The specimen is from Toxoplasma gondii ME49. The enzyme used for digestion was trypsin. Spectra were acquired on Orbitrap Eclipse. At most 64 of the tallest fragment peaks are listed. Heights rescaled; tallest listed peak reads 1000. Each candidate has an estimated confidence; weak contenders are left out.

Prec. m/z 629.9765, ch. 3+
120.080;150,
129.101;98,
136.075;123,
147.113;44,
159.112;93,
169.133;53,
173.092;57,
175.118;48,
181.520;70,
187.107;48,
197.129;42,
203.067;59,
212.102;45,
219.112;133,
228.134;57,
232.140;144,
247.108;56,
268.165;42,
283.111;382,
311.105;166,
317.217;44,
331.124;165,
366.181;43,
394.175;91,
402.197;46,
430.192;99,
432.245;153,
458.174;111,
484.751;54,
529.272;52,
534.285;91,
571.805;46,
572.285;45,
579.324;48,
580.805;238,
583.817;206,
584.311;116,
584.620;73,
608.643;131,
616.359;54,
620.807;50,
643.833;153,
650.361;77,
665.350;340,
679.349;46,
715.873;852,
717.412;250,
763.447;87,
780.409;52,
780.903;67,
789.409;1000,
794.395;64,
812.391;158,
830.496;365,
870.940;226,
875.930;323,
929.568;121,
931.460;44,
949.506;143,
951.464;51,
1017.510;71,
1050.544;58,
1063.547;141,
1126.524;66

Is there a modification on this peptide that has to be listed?
Yes, the peptide has oxidation on M1.

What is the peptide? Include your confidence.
{"M(ox)YFTYVVRPGEAPEGR": "99%"}

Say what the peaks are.
175.118 y1 | 232.140 y2 | 529.272 y5 | 812.391 y8 | 484.751 y9(2+) | 534.285 y10(2+) | 583.817 y11(2+) | 665.350 y12(2+) | 715.873 y13(2+) | 789.409 y14(2+) | 870.940 y15(2+) | 311.105 b2 | 458.174 b3 | 951.464 y9-NH3 | 1050.544 y10-NH3 | 780.409 y14-H2O(2+) | 780.903 y14-NH3(2+) | 247.108 b2-CH4SO | 394.175 b3-CH4SO | 283.111 a2 | 608.643 precursor-CH4SO(3+) | 120.080 Imm-F | 136.075 Imm-Y